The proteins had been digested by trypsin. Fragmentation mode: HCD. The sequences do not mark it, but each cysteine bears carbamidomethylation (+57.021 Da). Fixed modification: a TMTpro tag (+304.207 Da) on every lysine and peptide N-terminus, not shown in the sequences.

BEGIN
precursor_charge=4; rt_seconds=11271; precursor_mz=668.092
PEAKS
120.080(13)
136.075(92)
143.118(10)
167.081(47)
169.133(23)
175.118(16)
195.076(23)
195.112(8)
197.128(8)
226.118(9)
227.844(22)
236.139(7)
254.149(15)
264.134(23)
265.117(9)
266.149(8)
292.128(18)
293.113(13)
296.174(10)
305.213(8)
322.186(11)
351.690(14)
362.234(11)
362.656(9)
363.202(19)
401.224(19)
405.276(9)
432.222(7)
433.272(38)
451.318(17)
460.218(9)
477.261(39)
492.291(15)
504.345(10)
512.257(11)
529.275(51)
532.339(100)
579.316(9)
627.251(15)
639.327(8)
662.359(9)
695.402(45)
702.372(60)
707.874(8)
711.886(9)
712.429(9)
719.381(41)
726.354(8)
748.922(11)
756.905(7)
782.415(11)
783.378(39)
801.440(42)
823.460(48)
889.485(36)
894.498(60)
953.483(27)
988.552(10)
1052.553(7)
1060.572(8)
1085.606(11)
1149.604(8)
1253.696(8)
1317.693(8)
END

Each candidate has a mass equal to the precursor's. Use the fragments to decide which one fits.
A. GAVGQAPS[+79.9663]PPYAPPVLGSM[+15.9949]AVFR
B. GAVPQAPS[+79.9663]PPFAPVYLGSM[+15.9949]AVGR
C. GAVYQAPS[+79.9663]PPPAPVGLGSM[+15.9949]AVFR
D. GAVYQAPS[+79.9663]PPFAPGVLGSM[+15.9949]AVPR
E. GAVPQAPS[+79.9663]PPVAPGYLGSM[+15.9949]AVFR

Option: C; peptide: GAVYQAPS[+79.9663]PPPAPVGLGSM[+15.9949]AVFR.

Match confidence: high
Fragment ions: 120.080 -> imm F, 136.075 -> imm Y, 169.133 -> PV-CO internal, 175.118 -> y1, 195.112 -> PP internal, 197.128 -> PV internal, 254.149 -> PVG internal, 264.134 -> YQ-CO internal, 266.149 -> PPA internal, 292.128 -> YQ internal, 305.213 -> intact tag, 322.186 -> y2, 362.234 -> b1, 363.202 -> PPPA internal, 405.276 -> a2, 433.272 -> b2, 460.218 -> YQAP internal, 492.291 -> y4, 504.345 -> a3, 532.339 -> b3, 627.251 -> PS[+79.9663]PPPA internal, 639.327 -> y5, 662.359 -> y6-CH4SO, 695.402 -> b4, 707.874 -> y14 2+, 719.381 -> y7-CH4SO, 726.354 -> y6, 783.378 -> y7, 823.460 -> b5, 889.485 -> y9-CH4SO, 894.498 -> b6, 953.483 -> y9, 988.552 -> y10-CH4SO, 1052.553 -> y10, 1060.572 -> b8-H3PO4, 1085.606 -> y11-CH4SO, 1149.604 -> y11, 1253.696 -> y13-CH4SO, 1317.693 -> y13